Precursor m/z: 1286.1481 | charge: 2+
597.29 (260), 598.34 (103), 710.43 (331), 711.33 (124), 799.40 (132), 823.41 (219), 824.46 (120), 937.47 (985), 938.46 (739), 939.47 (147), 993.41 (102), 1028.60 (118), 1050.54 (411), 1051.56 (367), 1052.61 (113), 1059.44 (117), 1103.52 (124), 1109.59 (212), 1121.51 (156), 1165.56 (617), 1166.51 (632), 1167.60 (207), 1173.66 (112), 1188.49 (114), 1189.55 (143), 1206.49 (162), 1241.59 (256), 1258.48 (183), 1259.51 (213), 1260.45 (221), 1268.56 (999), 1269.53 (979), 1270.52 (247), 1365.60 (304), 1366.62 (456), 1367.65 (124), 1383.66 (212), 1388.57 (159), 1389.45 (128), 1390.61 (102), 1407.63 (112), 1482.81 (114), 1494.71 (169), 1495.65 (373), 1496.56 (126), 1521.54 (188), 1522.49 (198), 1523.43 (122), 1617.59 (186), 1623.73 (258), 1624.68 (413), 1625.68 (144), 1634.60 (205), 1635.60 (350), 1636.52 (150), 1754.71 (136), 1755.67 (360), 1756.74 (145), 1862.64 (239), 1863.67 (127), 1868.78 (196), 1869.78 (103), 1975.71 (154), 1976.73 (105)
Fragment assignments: 597.29 (y5) | 710.43 (y6) | 823.41 (y7) | 937.47 (y8) | 1050.54 (y9) | 1165.56 (y10) | 1365.60 (y12) | 1494.71 (y13) | 1623.73 (y14) | 1754.71 (y15) | 1206.49 (b11) | 1521.54 (b14) | 1634.60 (b15) | 799.40 (b8-H2O) | 1059.44 (b10-H2O) | 1188.49 (b11-H2O) | 1388.57 (b13-H2O) | 598.34 (y5 isotope) | 711.33 (y6 isotope) | 824.46 (y7 isotope) | 938.46 (y8 isotope) | 1389.45 (b13-H2O isotope) | 1522.49 (b14 isotope)
Shortlist:
  TSGDTLELMEESLDINLLNNAIR[Label:13C(6)15N(4)] [strong, 90%]
Modifications: a heavy SILAC label on R23 | Explained intensity: 38% | Precursor neutral mass: 2570.282 Da | Order not shown by the fragments: T1-L8, S12-L13, N19-R23

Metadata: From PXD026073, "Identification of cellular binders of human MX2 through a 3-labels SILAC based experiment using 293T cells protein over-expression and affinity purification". Taxon: Homo sapiens. Conditions of this sample: strain: 293T; material: cell lysate; extract: streptavidin affinity purification. Digestion was done with trypsin. The experiment used LTQ Orbitrap Velos as its mass spectrometer. Low-resolution MS/MS; allow 0.5 m/z on fragment masses.